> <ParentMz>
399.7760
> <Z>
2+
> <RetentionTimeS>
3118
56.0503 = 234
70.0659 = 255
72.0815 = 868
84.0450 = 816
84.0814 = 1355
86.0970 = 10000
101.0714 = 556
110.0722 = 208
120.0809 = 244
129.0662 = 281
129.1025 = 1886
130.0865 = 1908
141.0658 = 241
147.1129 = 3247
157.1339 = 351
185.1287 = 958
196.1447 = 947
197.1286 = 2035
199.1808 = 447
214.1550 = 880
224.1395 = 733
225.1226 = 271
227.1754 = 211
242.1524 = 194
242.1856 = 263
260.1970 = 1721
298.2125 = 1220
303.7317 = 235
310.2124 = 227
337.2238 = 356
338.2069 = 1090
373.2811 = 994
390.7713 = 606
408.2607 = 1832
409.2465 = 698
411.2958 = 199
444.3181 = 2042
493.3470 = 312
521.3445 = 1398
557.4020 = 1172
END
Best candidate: QLLALIK
Match confidence: 0.50
Alternative assignments: QILALLK (prob. 0.50)
Leucine and isoleucine cannot be told apart here.
Fragment matches for the first candidate: y1 = 147.1129, y2 = 260.1970, y3 = 373.2811, y4 = 444.3181, y5 = 557.4020, b2 = 242.1524, y1-H2O = 129.1025, y1-NH3 = 130.0865, y2-H2O = 242.1856, b2-H2O = 224.1395, b2-NH3 = 225.1226, b3-H2O = 337.2238, b3-NH3 = 338.2069, b4-H2O = 408.2607, b4-NH3 = 409.2465, b5-H2O = 521.3445, a1 = 101.0714, a2 = 214.1550, p-H2O^2 = 390.7713, internal LA-CO = 157.1339, internal LA = 185.1287, internal LL-CO = 199.1808, internal LL = 227.1754, internal LLA = 298.2125, internal LLAL = 411.2958, Imm-Q-NH3 = 84.0450, Imm-K-NH3 = 84.0814, Imm-L/I = 86.0970

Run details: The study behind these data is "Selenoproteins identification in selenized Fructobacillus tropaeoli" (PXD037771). The sample was sourced from Fructobacillus tropaeoli. The sample: strain: CRL 2034; material: cell-free extract; medium: MRSf; time: 24 h growth; extract: size-exclusion chromatography selenium peak fraction, trypsin digest. Cleavage enzyme: trypsin. The measurements used Q Exactive HF as the mass spectrometer and HCD for fragmentation.